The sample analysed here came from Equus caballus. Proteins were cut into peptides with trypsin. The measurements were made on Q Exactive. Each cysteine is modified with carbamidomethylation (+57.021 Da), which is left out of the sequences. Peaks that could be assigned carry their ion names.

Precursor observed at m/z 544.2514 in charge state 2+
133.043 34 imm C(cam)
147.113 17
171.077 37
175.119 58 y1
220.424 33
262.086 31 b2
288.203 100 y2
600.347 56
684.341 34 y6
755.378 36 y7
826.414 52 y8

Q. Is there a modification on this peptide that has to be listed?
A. No modifications to list.

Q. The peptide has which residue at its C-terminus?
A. Arginine [R].

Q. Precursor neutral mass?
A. Result 1086.488 Da; calc: (m/z − 1.00728) × 2.

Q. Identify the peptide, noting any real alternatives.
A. {"TCAAGSHDLR": "almost certain, 99%"}

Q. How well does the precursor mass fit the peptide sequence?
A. Error in ppm: +0.6 (calculated m/z 544.2511).

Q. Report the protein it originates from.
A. Multiple inositol polyphosphate phosphatase 1 (MINPP1, A0A9L0TIY7), residues 120 to 129.

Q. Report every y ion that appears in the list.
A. y1, y2, y6, y7 and y8.